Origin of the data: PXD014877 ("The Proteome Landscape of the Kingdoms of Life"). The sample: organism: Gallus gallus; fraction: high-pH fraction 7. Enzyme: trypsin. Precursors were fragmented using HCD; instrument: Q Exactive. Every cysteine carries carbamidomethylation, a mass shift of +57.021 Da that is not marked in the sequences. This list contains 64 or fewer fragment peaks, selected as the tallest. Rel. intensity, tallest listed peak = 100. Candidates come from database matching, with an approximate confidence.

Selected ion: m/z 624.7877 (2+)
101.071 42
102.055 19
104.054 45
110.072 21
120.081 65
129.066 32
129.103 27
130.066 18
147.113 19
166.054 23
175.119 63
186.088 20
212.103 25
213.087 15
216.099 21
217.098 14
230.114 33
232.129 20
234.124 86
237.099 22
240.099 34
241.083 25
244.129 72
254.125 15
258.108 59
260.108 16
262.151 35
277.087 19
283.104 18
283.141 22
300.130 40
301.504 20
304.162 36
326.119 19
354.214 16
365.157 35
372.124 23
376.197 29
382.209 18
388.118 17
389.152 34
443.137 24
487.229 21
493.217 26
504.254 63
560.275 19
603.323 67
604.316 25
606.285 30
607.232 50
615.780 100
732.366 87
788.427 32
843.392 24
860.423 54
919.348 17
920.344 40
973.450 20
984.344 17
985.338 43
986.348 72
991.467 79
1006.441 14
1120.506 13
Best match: QEMQEVQNSR
Conf.: very strong
Modifications: none | Calculated monoisotopic mass: 1247.5564 Da | Precursor error: +3.5 ppm | Bonds covered: 9 of 9 | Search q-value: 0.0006 | From protein: Heteroous nuclear ribonucleoprotein A2/B1 (HNRNPA2B1, Q5ZME1) | Species: Gallus gallus | Measured neutral mass: 1247.561 Da
Peak annotations:
101.071 42 a1
102.055 19 imm(E)
104.054 45 imm(M)
110.072 21 ?
120.081 65 ?
129.066 32 ?
129.103 27 ?
130.066 18 ?
147.113 19 ?
166.054 23 ?
175.119 63 y1
186.088 20 ?
212.103 25 ?
213.087 15 ?
216.099 21 ?
217.098 14 ?
230.114 33 a2
232.129 20 ?
234.124 86 ?
237.099 22 ?
240.099 34 b2-H2O
241.083 25 b2-NH3
244.129 72 ?
254.125 15 ?
258.108 59 b2
260.108 16 internal MQ
262.151 35 y2
277.087 19 ?
283.104 18 ?
283.141 22 ?
300.130 40 ?
301.504 20 ?
304.162 36 ?
326.119 19 ?
354.214 16 ?
365.157 35 ?
372.124 23 b3-NH3
376.197 29 y3
382.209 18 ?
388.118 17 ?
389.152 34 b3
443.137 24 ?
487.229 21 y4-NH3
493.217 26 ?
504.254 63 y4
560.275 19 ?
603.323 67 y5
604.316 25 ?
606.285 30 ?
607.232 50 ?
615.780 100 parent-H2O²⁺
732.366 87 y6
788.427 32 ?
843.392 24 y7-NH3
860.423 54 y7
919.348 17 ?
920.344 40 ?
973.450 20 y8-H2O
984.344 17 ?
985.338 43 ?
986.348 72 ?
991.467 79 y8
1006.441 14 ?
1120.506 13 y9